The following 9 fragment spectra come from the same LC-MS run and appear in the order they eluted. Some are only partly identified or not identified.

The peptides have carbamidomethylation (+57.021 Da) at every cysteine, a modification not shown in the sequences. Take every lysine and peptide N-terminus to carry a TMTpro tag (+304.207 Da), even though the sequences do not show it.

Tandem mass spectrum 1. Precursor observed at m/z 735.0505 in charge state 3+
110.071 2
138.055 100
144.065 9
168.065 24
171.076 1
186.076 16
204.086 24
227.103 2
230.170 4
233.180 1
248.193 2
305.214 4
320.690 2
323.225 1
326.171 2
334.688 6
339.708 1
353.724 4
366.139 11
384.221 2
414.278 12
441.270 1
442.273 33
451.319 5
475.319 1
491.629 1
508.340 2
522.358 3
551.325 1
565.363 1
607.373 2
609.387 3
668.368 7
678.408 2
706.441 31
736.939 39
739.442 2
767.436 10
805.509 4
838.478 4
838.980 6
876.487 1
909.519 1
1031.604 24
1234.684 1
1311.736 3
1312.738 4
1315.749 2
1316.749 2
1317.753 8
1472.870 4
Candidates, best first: {"HPEVPS(O-HexNAc2Hex2)AK": 0.90}
Matched peaks: y1 (451.319); y2 (522.358); y3 (609.387); y4 (706.441); y4^2+ (353.724); y5 (805.509); y7 (1031.604); b1 (442.273); b3 (668.368); b3^2+ (334.688); b4 (767.436); b4^2+ (384.221); a1 (414.278); a4 (739.442); oxonium HexNAc fragment (138.055); oxonium HexNAc fragment (144.065); oxonium HexNAc-2H2O (168.065); oxonium HexNAc-H2O (186.076); oxonium HexNAc (204.086); oxonium HexHexNAc (366.139); Y0^3+ (491.629); Y0^2+ (736.939); Y1^2+ (838.478); Y0 (1472.870); internal PE (227.103); internal PEV (326.171); H immonium (110.071); tag ion (305.214); Y1^2+ 13C (838.980)

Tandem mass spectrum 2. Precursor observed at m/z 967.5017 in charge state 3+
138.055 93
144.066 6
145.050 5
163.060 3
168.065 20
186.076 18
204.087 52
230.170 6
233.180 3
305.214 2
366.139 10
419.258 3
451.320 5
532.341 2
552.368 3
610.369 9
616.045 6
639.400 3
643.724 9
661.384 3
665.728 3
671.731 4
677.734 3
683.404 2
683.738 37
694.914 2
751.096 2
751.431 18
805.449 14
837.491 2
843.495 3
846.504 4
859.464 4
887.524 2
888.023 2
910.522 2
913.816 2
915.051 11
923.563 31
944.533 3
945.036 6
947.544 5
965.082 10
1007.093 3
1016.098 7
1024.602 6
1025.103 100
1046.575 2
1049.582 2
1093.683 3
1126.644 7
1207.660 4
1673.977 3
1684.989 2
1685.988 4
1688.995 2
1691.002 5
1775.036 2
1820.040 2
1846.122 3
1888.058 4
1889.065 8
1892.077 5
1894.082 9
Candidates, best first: {"NLEKN(HexNAc2Hex4)STK": 0.90}
Matched peaks: y1 (451.320); y2 (552.368); y3 (639.400); b1 (419.258); b2 (532.341); b3 (661.384); b4 (1093.683); oxonium HexNAc fragment (138.055); oxonium HexNAc fragment (144.066); oxonium HexNAc-2H2O (168.065); oxonium HexNAc-H2O (186.076); oxonium HexNAc (204.087); oxonium HexHexNAc (366.139); Y0^3+ (616.045); Y1^3+ (683.738); Y2^3+ (751.431); Y3^3+ (805.449); Y4^3+ (859.464); Y0^2+ (923.563); Y1^2+ (1025.103); Y2^2+ (1126.644); Y3^2+ (1207.660); Y0 (1846.122); tag ion (305.214)

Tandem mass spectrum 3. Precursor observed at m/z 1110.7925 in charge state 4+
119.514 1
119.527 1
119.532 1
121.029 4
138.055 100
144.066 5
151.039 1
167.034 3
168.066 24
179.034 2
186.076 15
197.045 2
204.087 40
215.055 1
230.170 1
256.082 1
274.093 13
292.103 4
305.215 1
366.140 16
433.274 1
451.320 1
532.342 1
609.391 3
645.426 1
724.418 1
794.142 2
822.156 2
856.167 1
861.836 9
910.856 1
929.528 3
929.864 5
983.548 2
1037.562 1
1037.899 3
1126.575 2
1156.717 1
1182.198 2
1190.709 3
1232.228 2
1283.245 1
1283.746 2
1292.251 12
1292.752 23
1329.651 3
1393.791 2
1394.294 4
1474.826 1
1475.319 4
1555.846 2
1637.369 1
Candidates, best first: {"QVIQNVTHKDSAK plus an N-glycan near 2060 Da; its composition is open": 0.90}
Matched peaks: y1 (451.320); y3 (609.391); y4 (724.418); y5 (1156.717); b1 (433.274); b2 (532.342); b3 (645.426); oxonium HexNAc fragment (138.055); oxonium HexNAc fragment (144.066); oxonium HexNAc-2H2O (168.066); oxonium HexNAc-H2O (186.076); oxonium HexNAc (204.087); oxonium NeuAc-H2O (274.093); oxonium NeuAc (292.103); oxonium HexHexNAc (366.140); Y0^3+ (794.142); Y1^3+ (861.836); Y2^3+ (929.528); Y3^3+ (983.548); Y4^3+ (1037.562); Y0^2+ (1190.709); Y1^2+ (1292.251); Y2^2+ (1393.791); Y3^2+ (1474.826); Y4^2+ (1555.846); tag ion (305.215); Y2^3+ 13C (929.864); Y4^3+ 13C (1037.899); Y1^2+ 13C (1292.752); Y2^2+ 13C (1394.294); Y3^2+ 13C (1475.319)

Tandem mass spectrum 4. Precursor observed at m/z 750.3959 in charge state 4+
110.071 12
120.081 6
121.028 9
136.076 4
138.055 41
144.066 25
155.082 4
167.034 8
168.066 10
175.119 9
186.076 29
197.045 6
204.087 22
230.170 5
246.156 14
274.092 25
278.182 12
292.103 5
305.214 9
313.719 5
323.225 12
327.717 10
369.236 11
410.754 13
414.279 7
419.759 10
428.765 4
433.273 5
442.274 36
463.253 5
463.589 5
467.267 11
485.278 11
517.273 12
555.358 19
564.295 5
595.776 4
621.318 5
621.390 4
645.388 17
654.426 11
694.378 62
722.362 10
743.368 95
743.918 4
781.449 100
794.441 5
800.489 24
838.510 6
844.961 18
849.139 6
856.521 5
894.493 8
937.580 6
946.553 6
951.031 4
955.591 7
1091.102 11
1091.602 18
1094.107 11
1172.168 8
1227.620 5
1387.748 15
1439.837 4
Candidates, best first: {"HLVTTVPKDPEAAEAR with O-linked sugar of composition HexNAc1Hex1NeuAc1 (+656.228 Da); the site is not settled": 0.90}
Matched peaks: y1 (175.119); y2 (246.156); y5 (517.273); y7 (743.368); y10 (1387.748); y10^2+ (694.378); y10^3+ (463.253); y11^2+ (743.918); y12^2+ (794.441); y13^2+ (844.961); y14^2+ (894.493); y15^2+ (951.031); b1 (442.274); b2 (555.358); b2^2+ (278.182); b3 (654.426); b3^2+ (327.717); b5 (856.521); b5^2+ (428.765); b6 (955.591); b9^2+ (800.489); b4-H2O^2+ (369.236); b5-H2O (838.510); b5-H2O^2+ (419.759); b6-H2O (937.580); a1 (414.279); oxonium HexNAc fragment (138.055); oxonium HexNAc fragment (144.066); oxonium HexNAc-2H2O (168.066); oxonium HexNAc-H2O (186.076); oxonium HexNAc (204.087); oxonium NeuAc-H2O (274.092); oxonium NeuAc (292.103); Y0^3+ (781.449); Y1^3+ (849.139); internal PKD (645.388); H immonium (110.071); tag ion (305.214); y10^3+ 13C (463.589)

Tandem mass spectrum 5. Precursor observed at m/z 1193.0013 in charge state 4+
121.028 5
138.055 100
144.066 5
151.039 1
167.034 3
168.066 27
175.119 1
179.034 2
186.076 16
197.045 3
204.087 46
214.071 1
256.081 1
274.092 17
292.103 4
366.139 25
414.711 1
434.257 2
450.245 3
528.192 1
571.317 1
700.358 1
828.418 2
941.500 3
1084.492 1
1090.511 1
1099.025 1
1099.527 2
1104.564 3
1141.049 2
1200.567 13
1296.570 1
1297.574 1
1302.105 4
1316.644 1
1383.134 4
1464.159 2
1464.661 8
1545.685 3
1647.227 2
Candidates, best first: {"EHEGAIYPDN(HexNAc5Hex6NeuAc2)TTDFQR at M+2": 0.90}
Matched peaks: y1 (175.119); y3 (450.245); b1 (434.257); b2 (571.317); b3 (700.358); b5 (828.418); b5^2+ (414.711); b6 (941.500); b7 (1104.564); b9 (1316.644); oxonium HexNAc fragment (138.055); oxonium HexNAc fragment (144.066); oxonium HexNAc-2H2O (168.066); oxonium HexNAc-H2O (186.076); oxonium HexNAc (204.087); oxonium NeuAc-H2O (274.092); oxonium NeuAc (292.103); oxonium HexHexNAc (366.139); oxonium Hex2HexNAc (528.192); Y0^2+ (1099.025); Y1^2+ (1200.567); Y2^2+ (1302.105); Y3^2+ (1383.134); Y4^2+ (1464.159); Y0^2+ 13C (1099.527); Y4^2+ 13C (1464.661)

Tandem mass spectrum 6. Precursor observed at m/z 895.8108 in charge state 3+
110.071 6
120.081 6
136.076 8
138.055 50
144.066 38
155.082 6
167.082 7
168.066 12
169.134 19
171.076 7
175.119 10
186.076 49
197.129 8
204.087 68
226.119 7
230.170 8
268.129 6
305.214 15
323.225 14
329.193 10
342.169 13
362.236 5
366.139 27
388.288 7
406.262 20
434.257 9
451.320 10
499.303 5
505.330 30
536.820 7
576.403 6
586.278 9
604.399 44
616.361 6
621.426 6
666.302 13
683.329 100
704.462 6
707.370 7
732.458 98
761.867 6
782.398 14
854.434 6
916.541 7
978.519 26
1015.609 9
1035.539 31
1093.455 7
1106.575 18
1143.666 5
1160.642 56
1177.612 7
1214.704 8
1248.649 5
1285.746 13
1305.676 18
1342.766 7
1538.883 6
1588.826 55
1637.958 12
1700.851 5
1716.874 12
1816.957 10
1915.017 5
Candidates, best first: {"TVVQPSVGAAAGPVVPPCPGR plus O-linked sugar of composition HexNAc1Hex1 (+365.132 Da), site not determined": 0.90}
Matched peaks: y1 (175.119); y3 (329.193); y5 (586.278); y6 (683.329); y6^2+ (342.169); y7 (782.398); y9 (978.519); y10 (1035.539); y11 (1106.575); y12 (1177.612); y13 (1248.649); y14 (1305.676); y17 (1588.826); y18 (1716.874); y20 (1915.017); b1 (406.262); b2 (505.330); b3 (604.399); b4 (732.458); b6 (916.541); b7 (1015.609); b9 (1143.666); b10 (1214.704); b11 (1285.746); b12 (1342.766); b14 (1538.883); b15 (1637.958); y6-NH3 (666.302); a3 (576.403); a4 (704.462); oxonium HexNAc fragment (138.055); oxonium HexNAc fragment (144.066); oxonium HexNAc-2H2O (168.066); oxonium HexNAc-H2O (186.076); oxonium HexNAc (204.087); oxonium HexHexNAc (366.139); Y0^2+ (1160.642); internal GP (155.082); internal PV-CO (169.134); internal PV (197.129); internal QP (226.119); tag ion (305.214)

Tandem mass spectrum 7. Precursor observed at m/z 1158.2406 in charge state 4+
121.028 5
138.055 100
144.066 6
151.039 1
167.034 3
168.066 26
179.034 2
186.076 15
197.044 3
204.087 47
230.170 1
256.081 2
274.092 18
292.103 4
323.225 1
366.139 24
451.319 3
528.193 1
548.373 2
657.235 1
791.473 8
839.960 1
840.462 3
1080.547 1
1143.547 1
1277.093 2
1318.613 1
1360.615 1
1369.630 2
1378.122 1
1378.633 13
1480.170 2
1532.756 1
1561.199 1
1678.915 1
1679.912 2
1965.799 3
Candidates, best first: unidentified

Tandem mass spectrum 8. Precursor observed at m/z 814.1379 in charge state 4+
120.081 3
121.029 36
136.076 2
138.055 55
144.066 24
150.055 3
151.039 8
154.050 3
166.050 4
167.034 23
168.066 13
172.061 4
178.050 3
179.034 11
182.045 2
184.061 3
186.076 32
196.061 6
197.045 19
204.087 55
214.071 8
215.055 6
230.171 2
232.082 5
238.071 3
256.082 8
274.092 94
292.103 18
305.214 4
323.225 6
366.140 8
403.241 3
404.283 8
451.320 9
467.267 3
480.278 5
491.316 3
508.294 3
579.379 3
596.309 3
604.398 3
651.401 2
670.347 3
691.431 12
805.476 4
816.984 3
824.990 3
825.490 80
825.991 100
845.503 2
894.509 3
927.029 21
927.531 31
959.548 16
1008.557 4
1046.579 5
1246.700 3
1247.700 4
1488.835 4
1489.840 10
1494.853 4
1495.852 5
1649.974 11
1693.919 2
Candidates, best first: {"VSLSPGPEQK, carrying O-linked sugar of composition HexNAc2Hex2NeuAc3 (+1603.551 Da) at an undetermined site": 0.90}
Matched peaks: y1 (451.320); y2 (579.379); y4 (805.476); y4^2+ (403.241); y6 (959.548); y6^2+ (480.278); y7 (1046.579); y9 (1246.700); b1 (404.283); b2 (491.316); b3 (604.398); b4 (691.431); b6 (845.503); oxonium HexNAc fragment (138.055); oxonium HexNAc fragment (144.066); oxonium HexNAc-2H2O (168.066); oxonium HexNAc-H2O (186.076); oxonium HexNAc (204.087); oxonium NeuAc-H2O (274.092); oxonium NeuAc (292.103); oxonium HexHexNAc (366.140); Y0^2+ (825.490); Y1^2+ (927.029); Y0 (1649.974); tag ion (305.214); Y0^2+ 13C (825.991); Y1^2+ 13C (927.531); y9 13C (1247.700)

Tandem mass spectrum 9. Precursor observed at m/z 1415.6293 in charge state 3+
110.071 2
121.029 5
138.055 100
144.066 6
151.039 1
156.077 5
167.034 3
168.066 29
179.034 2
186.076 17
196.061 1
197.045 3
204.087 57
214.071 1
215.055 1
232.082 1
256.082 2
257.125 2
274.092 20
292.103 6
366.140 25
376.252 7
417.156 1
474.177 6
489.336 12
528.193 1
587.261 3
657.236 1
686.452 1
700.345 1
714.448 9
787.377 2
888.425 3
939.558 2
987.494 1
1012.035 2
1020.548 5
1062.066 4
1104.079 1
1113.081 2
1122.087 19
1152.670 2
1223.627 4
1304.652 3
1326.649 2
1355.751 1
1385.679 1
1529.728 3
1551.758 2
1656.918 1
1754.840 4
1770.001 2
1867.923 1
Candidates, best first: {"ALPQPQN(HexNAc4Hex5NeuAc2)VTSLLGCTH": 0.90}
Matched peaks: y1 (156.077); y2 (257.125); y3 (417.156); y4 (474.177); y5 (587.261); y6 (700.345); y7 (787.377); y8 (888.425); y9 (987.494); y12 (1326.649); y14 (1551.758); b1 (376.252); b2 (489.336); b4 (714.448); b6 (939.558); b8 (1152.670); a4 (686.452); oxonium HexNAc fragment (138.055); oxonium HexNAc fragment (144.066); oxonium HexNAc-2H2O (168.066); oxonium HexNAc-H2O (186.076); oxonium HexNAc (204.087); oxonium NeuAc-H2O (274.092); oxonium NeuAc (292.103); oxonium HexHexNAc (366.140); oxonium Hex2HexNAc (528.193); oxonium HexHexNAcNeuAc (657.236); Y0^2+ (1020.548); Y1^2+ (1122.087); Y2^2+ (1223.627); Y3^2+ (1304.652); Y4^2+ (1385.679); H immonium (110.071)

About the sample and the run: Origin (species): Homo sapiens. Recorded for this sample: material: aortic valve leaflet; extract: guanidine HCl extract, glycopeptide enriched (HILIC-Z); multiplexed groups: control valve, noncalcified and calcified regions of diseased valve, pooled reference. Digestion protease: trypsin. The measurements used Orbitrap Ascend as the mass spectrometer and HCD for fragmentation.